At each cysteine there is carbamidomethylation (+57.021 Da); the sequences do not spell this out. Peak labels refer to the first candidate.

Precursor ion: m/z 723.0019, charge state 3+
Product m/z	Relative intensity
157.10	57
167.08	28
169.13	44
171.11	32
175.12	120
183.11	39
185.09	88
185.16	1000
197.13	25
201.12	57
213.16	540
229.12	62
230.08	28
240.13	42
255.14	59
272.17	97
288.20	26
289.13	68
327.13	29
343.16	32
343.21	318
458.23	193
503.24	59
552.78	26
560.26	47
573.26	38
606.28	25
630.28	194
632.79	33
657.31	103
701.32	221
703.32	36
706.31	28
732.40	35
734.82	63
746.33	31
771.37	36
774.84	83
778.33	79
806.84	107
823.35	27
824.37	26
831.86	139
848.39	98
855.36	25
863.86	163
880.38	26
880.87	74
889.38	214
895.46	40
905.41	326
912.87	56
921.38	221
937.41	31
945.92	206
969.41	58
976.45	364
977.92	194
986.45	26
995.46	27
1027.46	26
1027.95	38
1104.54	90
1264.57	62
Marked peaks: 175.12 = y1; 272.17 = y2; 343.21 = y3; 458.23 = y4; 573.26 = y5; 630.28 = y6; 701.32 = y7; 848.39 = y8; 905.41 = y9; 976.45 = y10; 1104.54 = y11; 552.78 = y11^2+; 1264.57 = y12; 632.79 = y12^2+; 706.31 = y13^2+; 734.82 = y14^2+; 778.33 = y15^2+; 806.84 = y16^2+; 863.86 = y17^2+; 921.38 = y18^2+; 977.92 = y19^2+; 1027.46 = y20^2+; 213.16 = b2; 255.14 = y2-NH3; 746.33 = y15-CH4SO^2+; 774.84 = y16-CH4SO^2+; 831.86 = y17-CH4SO^2+; 855.36 = y17-NH3^2+; 889.38 = y18-CH4SO^2+; 912.87 = y18-NH3^2+; 945.92 = y19-CH4SO^2+; 969.41 = y19-NH3^2+; 995.46 = y20-CH4SO^2+; 185.16 = a2; 201.12 = ID-CO internal; 229.12 = ID internal; 230.08 = DN internal; 289.13 = CK internal; 343.16 = IDN internal
Assignment: LVIDNGSGM[Oxidation]CKAGFAGDDAPR
P(correct): 99%
Could also be: -
Mods: oxidation on M9
Formula: C89H143N27O32S2
Share of listed intensity explained: 85%
Neutral mass: 2165.984 Da
Termini: one end was not made by the enzyme

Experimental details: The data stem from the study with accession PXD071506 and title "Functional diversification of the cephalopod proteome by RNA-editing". The study covers Homo sapiens and Doryteuthis pealeii. Proteins were cut into peptides with trypsin. The mass spectrometer used was Orbitrap Exploris 480, with HCD as the fragmentation method.